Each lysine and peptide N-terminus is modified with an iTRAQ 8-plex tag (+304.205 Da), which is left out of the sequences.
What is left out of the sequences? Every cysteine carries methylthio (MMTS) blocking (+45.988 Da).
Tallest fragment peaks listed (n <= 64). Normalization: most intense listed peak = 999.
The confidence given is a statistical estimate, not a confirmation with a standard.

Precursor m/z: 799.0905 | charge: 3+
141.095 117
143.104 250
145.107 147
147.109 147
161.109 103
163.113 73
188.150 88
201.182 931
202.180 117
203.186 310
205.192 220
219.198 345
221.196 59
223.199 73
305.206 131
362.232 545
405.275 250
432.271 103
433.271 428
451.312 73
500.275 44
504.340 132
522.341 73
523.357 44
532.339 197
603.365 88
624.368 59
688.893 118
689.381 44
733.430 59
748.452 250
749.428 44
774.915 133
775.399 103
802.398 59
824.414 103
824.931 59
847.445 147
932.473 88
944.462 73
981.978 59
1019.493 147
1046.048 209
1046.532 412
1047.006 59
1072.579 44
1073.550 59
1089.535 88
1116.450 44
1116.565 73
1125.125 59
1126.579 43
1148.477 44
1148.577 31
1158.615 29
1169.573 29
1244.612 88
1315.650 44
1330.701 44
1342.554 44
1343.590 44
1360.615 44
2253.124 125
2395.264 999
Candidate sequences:
#1 GAVAEDGDELRTEPEAK, 99%
Chemical formula: C87[13C]14H167N27[15N]2O37
Precursor error: +0.4 ppm
Cleavages seen: 9 of 16
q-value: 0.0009
Observed mass: 2394.250 Da
Order taken from the database: E5-D6, G7-D8, L10-E13, P14-A16
Assigned peaks: y1 (451.31), y4 (748.45), y8²⁺ (624.37), y9²⁺ (688.89), y11²⁺ (774.92), y14²⁺ (932.47), b1 (362.23), b2 (433.27), b3 (532.34), b4 (603.37), b6 (847.45), b8 (1019.49), b13²⁺ (824.41), a2 (405.28), a3 (504.34), parent (2395.26)

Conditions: The sample originates from Homo sapiens. Sample conditions: strain: Calu-3; material: cells. Proteolytic enzyme: trypsin. Data were collected on TripleTOF 5600.